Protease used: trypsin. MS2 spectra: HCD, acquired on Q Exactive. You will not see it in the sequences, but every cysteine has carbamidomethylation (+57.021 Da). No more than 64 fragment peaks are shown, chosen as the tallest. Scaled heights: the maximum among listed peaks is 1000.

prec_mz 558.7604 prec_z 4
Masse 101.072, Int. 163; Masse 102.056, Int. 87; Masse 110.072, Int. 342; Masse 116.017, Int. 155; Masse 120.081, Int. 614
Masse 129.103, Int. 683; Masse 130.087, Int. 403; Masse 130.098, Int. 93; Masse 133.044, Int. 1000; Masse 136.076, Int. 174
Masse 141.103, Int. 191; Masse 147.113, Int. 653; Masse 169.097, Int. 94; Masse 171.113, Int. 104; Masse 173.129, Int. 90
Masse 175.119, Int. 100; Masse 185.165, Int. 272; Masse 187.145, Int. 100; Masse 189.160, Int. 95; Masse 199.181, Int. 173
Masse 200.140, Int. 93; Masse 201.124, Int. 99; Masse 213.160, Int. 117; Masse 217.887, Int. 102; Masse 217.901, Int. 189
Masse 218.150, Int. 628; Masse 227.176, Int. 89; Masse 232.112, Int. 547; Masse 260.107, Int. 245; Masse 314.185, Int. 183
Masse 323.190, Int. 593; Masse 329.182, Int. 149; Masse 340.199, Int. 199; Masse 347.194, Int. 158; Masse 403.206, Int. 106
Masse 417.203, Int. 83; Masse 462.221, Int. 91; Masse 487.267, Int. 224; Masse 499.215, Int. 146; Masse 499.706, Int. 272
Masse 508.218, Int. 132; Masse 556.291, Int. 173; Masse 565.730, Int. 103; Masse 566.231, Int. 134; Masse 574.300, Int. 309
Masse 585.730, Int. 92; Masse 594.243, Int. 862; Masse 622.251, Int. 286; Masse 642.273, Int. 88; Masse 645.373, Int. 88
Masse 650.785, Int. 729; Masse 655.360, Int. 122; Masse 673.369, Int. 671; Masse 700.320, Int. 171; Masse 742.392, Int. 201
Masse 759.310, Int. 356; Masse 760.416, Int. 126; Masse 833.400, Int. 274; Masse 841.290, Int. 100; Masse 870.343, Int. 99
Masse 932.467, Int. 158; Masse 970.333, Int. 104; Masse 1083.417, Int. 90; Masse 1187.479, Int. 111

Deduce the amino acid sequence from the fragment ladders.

Precursor record: m/z 558.7604 | charge 4+ | neutral mass 2231.012 Da.

From the C-terminus, the y series, with water plus one proton (19.018) as its origin:
y1 147.113: +128.095 = K
y2 218.150: +71.037 = A
y3 347.194: +129.044 = E
y4 462.221: +115.027 = D
y5 622.251: +160.030 = C(+57.02)
y6 759.310: +137.059 = H
y? 1187.479: +428.169 = a stretch that the mass alone does not identify
Last y ion to MH+: 1044.54 = a stretch that the mass alone does not identify

Starting from a proton (1.007), the b series reads from the N-terminus:
b? 340.199: +339.192 = a stretch that the mass alone does not identify
b? 487.267: +147.068 = F
b? 574.300: +87.033 = S
b? 673.369: +99.069 = V
b? 833.400: +160.031 = C(+57.02)
b? 932.467: +99.067 = V

Between the cleavages of b 932.467 and y 1187.479, by the precursor mass: 113.08 = L/I

That gives <gap 339.192>FSVCVL<gap 428.169>HCDEAK; these steps do not settle the rest. Mass does not tell L from I, so L stands for either.

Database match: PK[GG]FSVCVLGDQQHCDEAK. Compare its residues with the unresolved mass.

PK[GG] accounts for the 339.192 gap (calc. 339.191).
GDQQ accounts for the 428.169 gap (calc. 428.166).
Its calculated mass is 2231.010 Da, and the precursor gives 2231.012.

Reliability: 99%
Fragment assignments:
101.072,imm Q
102.056,imm E
110.072,imm H
120.081,imm F
129.103,y1-H2O
130.087,y1-NH3
133.044,imm C(cam)
147.113,y1
171.113,int(LG)
185.165,int(VL-CO)
200.140,y2-H2O
201.124,y2-NH3
213.160,int(VL)
218.150,y2
232.112,int(VC-CO)
260.107,int(VC)
329.182,y3-H2O
340.199,b2
347.194,y3
417.203,b6(2+)
462.221,y4
487.267,b3
499.215,y8-H2O(2+)
499.706,y8-NH3(2+)
508.218,y8(2+)
556.291,b4-H2O
565.730,y9(2+)
566.231,y9(2+) 13C
574.300,b4
585.730,y10-NH3(2+)
594.243,y10(2+)
622.251,y5
642.273,y11-NH3(2+)
645.373,a5
650.785,y11(2+)
655.360,b5-H2O
673.369,b5
700.320,y12(2+)
759.310,y6
833.400,b6
870.343,y7-NH3
932.467,b7
1187.479,y10